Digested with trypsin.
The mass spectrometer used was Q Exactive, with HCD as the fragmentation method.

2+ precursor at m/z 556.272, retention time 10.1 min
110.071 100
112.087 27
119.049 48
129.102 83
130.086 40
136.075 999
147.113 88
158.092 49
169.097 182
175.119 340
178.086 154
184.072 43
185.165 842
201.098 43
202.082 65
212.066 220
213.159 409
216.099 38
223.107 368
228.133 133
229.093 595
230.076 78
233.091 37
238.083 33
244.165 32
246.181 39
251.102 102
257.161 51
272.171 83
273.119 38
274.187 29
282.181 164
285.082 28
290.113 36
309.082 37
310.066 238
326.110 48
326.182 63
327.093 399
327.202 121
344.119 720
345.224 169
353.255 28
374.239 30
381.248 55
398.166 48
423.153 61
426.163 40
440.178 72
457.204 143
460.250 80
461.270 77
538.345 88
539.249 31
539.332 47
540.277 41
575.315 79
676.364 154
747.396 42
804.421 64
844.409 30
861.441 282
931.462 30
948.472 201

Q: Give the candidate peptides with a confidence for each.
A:
  YSGGATNSQVK (almost certain, 99%)

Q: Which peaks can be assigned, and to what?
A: [(129.10, "y1-H2O"), (130.09, "y1-NH3"), (136.08, "imm Y"), (147.11, "y1"), (184.07, "int SGG-H2O"), (202.08, "int SGG"), (223.11, "a2"), (233.09, "b2-H2O"), (246.18, "y2"), (251.10, "b2"), (273.12, "int SGGA"), (290.11, "b3-H2O"), (374.24, "y3"), (461.27, "y4"), (575.32, "y5"), (676.36, "y6"), (747.40, "y7"), (804.42, "y8"), (844.41, "y9-NH3"), (861.44, "y9"), (948.47, "y10")]

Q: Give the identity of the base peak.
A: That peak, m/z 136.075, is imm Y: the immonium ion of tyrosine.

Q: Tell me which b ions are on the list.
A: b2.